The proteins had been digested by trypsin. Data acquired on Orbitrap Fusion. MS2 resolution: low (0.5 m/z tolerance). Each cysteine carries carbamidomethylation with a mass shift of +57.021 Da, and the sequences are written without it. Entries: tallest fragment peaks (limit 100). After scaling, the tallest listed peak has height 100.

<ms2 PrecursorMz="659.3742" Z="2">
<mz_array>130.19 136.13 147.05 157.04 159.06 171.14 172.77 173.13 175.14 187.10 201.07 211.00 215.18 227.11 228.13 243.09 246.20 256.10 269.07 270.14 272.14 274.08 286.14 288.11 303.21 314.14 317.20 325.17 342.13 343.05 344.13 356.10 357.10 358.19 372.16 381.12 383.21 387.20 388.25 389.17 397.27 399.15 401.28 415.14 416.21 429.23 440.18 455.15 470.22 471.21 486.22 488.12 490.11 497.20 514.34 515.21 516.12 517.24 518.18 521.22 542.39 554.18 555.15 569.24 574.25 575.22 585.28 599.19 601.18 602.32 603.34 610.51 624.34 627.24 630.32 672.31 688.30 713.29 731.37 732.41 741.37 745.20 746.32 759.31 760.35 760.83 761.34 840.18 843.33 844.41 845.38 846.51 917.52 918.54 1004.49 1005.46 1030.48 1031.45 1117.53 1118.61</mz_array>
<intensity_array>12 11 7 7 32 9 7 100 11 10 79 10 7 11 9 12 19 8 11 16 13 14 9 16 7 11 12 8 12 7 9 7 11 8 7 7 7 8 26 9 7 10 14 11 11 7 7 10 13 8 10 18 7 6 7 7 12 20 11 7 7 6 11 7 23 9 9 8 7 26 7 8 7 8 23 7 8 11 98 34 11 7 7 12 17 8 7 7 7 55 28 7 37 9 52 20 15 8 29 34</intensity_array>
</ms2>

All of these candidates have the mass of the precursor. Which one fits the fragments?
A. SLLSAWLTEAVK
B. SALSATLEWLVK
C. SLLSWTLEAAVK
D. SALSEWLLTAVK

C. Number of matched b and y ions: 10 for A, 4 for B, 14 for C and 7 for D.

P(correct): 0.99
Peak identities: y1+ (147.05); imm W (159.06); a2+ (173.13); b2+ (201.07); y2+ (246.20); a3+ (286.14); b3+ (314.14); y3+ (317.20); b4-H2O+ (383.21); y4+ (388.25); y4+ 13C (389.17); b4+ (401.28); y5+ (517.24); b5-H2O+ (569.24); y6+ (630.32); b6+ (688.30); y7+ (731.37); y7+ 13C (732.41); y8+ (917.52); y8+ 13C (918.54); y9+ (1004.49); y9+ 13C (1005.46); y10+ (1117.53)